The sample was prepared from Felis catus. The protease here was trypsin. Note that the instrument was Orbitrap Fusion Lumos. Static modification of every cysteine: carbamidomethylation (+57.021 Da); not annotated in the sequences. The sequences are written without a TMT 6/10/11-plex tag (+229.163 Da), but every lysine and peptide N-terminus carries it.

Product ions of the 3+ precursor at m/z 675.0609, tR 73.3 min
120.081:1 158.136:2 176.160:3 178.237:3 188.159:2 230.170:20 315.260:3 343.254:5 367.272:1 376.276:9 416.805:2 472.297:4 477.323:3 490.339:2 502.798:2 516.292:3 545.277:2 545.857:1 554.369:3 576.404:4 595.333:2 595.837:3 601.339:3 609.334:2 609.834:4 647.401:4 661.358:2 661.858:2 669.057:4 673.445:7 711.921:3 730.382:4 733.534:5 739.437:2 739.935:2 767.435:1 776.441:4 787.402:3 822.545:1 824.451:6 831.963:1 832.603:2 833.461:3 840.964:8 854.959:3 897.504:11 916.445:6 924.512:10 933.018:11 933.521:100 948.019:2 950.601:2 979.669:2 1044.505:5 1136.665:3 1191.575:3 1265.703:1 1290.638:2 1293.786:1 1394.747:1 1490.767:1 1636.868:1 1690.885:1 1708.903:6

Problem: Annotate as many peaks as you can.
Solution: y1+ +K at 376.276, y2+ +K at 733.534, y2++ at 367.272, y3+ +V at 832.603, y3++ at 416.805, y4+ +F at 979.669, y4++ at 490.339, y5++ +Q at 554.369, y7+ +GE at 1293.786, y7++ at 647.401, y8++ +E at 711.921, y9++ +E at 776.441, y10++ +E at 840.964, b1+ +L at 343.254, b2+ +E at 472.297, b3+ +E at 601.339, b4+ +E at 730.382, b5+ +G at 787.402, b6+ +E at 916.445, b7+ +Q at 1044.505, b8+ +F at 1191.575, b9+ +V at 1290.638, b10++ +K at 824.451, y5-NH3++ at 545.857, y9-H2O++ at 767.435, y10-H2O++ at 831.963, a1+ at 315.260, parent-H2O+++ at 669.057, imm F at 120.081, intact tag at 230.170

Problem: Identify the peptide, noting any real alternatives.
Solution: LEEEGEQFVKK, 99%

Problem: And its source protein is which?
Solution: Sterol carrier protein 2 (SCP2, A0ABI7ZBT2), residues 459 to 469.